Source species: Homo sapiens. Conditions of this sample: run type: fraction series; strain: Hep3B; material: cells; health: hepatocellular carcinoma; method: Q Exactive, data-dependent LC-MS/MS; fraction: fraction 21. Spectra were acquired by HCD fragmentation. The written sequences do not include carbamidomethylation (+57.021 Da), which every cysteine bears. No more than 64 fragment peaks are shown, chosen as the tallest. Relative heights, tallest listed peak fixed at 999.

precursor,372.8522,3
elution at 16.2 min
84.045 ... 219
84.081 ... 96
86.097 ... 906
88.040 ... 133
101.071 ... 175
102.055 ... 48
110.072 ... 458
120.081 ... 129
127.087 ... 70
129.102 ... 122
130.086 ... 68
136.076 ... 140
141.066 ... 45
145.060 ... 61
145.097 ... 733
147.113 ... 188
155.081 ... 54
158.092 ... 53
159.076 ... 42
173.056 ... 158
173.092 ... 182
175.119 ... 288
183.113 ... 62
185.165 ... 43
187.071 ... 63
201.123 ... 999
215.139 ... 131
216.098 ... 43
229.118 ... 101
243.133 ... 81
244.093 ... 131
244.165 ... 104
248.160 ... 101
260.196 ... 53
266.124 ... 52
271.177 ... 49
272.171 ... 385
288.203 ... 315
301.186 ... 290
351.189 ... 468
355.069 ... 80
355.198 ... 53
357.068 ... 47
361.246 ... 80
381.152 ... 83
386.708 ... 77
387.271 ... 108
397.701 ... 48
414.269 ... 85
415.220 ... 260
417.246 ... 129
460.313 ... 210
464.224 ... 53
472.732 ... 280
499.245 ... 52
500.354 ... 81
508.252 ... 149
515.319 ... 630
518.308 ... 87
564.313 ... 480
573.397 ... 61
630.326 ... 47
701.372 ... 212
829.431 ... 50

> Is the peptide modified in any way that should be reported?
Nope.

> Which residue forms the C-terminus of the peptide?
The residue is arginine (R).

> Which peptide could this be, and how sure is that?
  TADGAHFELR (confidence 99%)

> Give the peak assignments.
| m/z | ion |
|---|---|
| 86.10 | imm(L/I) |
| 145.10 | a2 |
| 564.31 | y4 |
| 351.19 | y5^2 |
| 110.07 | imm(H) |
| 288.20 | y2 |
| 175.12 | y1 |
| 472.73 | y8^2 |
| 415.22 | y7^2 |
| 84.05 | imm(E-18) |
| 701.37 | y5 |
| 173.09 | b2 |
| 173.06 | int. DG |
| 508.25 | y9^2 |
| 88.04 | imm(D) |
| 244.09 | int. ADG |
| 215.14 | int. EL-28 |
| 120.08 | imm(F) |
| 417.25 | y3 |
| 381.15 | int. DGAH |
| 243.13 | int. EL |
| 386.71 | y6^2 |
| 187.07 | int. AD |
| 145.06 | int. DG-28 |
| 155.08 | b2-18 |
| 464.22 | y8-17^2 |
| 158.09 | y1-17 |
| 266.12 | int. GAH |
| 499.25 | y9-18^2 |
| 829.43 | y7 |
| 271.18 | y2-17 |
| 102.06 | imm(E) |
| 159.08 | int. AD-28 |

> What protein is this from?
Calcium homeostasis endoplasmic reticulum protein (CHERP, Q8IWX8), residues 202 to 211.

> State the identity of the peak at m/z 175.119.
m/z 175.119 is due to y1, that is, the last residue (R), charge 1+.